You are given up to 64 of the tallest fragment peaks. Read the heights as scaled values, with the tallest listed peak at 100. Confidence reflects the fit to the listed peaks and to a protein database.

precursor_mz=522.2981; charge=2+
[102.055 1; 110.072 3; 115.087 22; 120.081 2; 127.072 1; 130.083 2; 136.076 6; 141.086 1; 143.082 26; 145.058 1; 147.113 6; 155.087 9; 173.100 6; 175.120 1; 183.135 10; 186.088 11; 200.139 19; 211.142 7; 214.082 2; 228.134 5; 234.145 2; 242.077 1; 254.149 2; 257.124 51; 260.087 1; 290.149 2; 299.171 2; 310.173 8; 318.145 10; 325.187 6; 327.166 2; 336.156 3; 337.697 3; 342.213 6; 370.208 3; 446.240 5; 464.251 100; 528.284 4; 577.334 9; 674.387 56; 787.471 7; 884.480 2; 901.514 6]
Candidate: AANLPLPGYK (prob. 99%)
Modifications: none
Calculated mass: 1042.5811 Da
From protein: Lymphocyte cytosolic protein 1 (LCP1, A0A8V0XLM7)
Species: Gallus gallus
Neutral mass: 1042.582 Da
Peak identities:
y1+ 147.113
y2+ 310.173
y4+ 464.251
y5+ 577.334
y6+ 674.387
y6++ 337.697
y7+ 787.471
y8+ 901.514
b2+ 143.082
b3+ 257.124
b4+ 370.208
y4-H2O+ 446.240
y8-NH3+ 884.480
a2+ 115.087
a4+ 342.213
internal-AN 186.088
internal-NL-CO 200.139
internal-LP 211.142
internal-NL 228.134
internal-ANL 299.171
internal-PGY 318.145
internal-NLP 325.187
internal-PLPGY 528.284
imm. Y 136.076

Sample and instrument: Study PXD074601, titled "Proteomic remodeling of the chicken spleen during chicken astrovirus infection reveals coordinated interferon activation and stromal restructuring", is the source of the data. Sample source (organism): Gallus gallus. Recorded for this sample: strain: specific-pathogen-free White Leghorn; material: spleen; time: 4 days post-infection. The protein sample was treated with trypsin for digestion. Acquisition was done on Q Exactive.